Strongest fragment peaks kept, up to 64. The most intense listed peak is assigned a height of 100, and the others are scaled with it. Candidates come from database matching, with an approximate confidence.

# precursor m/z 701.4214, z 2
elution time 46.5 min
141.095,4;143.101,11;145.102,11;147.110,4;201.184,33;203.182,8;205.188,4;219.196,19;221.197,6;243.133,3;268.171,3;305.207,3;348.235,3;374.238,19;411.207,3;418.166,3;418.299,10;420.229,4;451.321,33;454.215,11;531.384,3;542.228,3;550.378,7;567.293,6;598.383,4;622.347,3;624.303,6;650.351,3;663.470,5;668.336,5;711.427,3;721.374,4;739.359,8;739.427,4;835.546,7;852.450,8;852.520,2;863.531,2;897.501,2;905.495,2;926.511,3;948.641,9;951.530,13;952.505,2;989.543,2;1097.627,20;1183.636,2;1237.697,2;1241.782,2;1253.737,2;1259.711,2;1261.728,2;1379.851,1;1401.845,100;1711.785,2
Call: (itraq8)-C(mmts)LTAIVK(itraq8) [99%]
Mods: an iTRAQ 8-plex tag on the N-terminus, methylthio (MMTS) blocking on C1 and an iTRAQ 8-plex tag on K7 | Formula: C48[13C]14H112N14[15N]2O15S2 | Calculated mass: 1400.8345 Da | Explained intensity: 46% | Cleavages seen: 6 of 6 | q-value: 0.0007 | From protein: Annexin A1 (ANXA1, P04083) | Protein positions: 263-269 | Organism: Homo sapiens | Precursor neutral mass: 1400.828 Da | Order not shown by the fragments: none
Peak annotations: y1+ at 451.32 | y2+ at 550.38 | y3+ at 663.47 | y5+ at 835.55 | y6+ at 948.64 | b1+ at 454.22 | b2+ at 567.29 | b3+ at 668.34 | b5+ at 852.45 | b6+ at 951.53 | b4-H2O+ at 721.37 | parent+ at 1401.85

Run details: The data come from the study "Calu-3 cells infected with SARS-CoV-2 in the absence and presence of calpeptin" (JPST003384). Sampled organism(s): Homo sapiens. Cell lysate proteins digested and fractionated (apparently cation exchange, CEX fractions); 85 min LC gradient on a TripleTOF 5600. The sample: strain: Calu-3; material: cells. Enzymatic digestion was performed using trypsin. Instrument for these spectra: TripleTOF 5600.